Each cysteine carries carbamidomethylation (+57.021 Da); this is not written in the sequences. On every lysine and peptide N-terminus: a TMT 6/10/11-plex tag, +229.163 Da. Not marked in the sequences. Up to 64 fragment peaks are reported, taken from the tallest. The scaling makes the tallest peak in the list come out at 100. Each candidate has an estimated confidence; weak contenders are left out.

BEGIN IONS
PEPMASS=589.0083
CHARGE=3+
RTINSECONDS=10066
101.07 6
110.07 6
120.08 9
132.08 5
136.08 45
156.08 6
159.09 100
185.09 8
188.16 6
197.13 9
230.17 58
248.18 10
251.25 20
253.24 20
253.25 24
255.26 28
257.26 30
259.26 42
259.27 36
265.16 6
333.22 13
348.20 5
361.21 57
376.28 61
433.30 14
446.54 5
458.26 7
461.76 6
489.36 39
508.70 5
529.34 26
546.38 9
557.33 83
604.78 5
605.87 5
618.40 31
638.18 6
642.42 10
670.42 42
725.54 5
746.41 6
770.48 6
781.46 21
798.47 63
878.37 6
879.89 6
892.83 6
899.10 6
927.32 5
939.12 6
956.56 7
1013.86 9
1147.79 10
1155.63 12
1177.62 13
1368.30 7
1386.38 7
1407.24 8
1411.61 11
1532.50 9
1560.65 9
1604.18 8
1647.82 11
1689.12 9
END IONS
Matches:
- MPVLQWYEIK	0.99
Molecular formula: C79[13C]8H135N15[15N]2O19S; Monoisotopic mass: 1764.0050 Da; Observed mass: 1764.003 Da; Residues the ladder does not order: none
Identified fragments: {"376.28": "y1+", "489.36": "y2+", "618.40": "y3+", "781.46": "y4+", "361.21": "b1+", "458.26": "b2+", "557.33": "b3+", "670.42": "b4+", "798.47": "b5+", "333.22": "a1+", "529.34": "a3+", "642.42": "a4+", "770.48": "a5+", "197.13": "int(PV)", "101.07": "Q immonium", "136.08": "Y immonium", "159.09": "W immonium", "230.17": "intact tag"}

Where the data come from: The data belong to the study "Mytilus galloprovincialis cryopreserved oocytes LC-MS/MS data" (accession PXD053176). The analysed material came from Mytilus galloprovincialis. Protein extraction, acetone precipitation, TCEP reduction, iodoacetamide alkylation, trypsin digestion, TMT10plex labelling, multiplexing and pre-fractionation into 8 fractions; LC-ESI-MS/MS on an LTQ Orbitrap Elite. The sample: material: oocytes; multiplexed conditions: seawater control, DMSO 1.5 M, ethylene glycol 1.5 M, each cryoprotectant with flash freezing or monitored slow freezing; fraction: 8. The digest was prepared with trypsin. Analysis was carried out on LTQ Orbitrap Elite.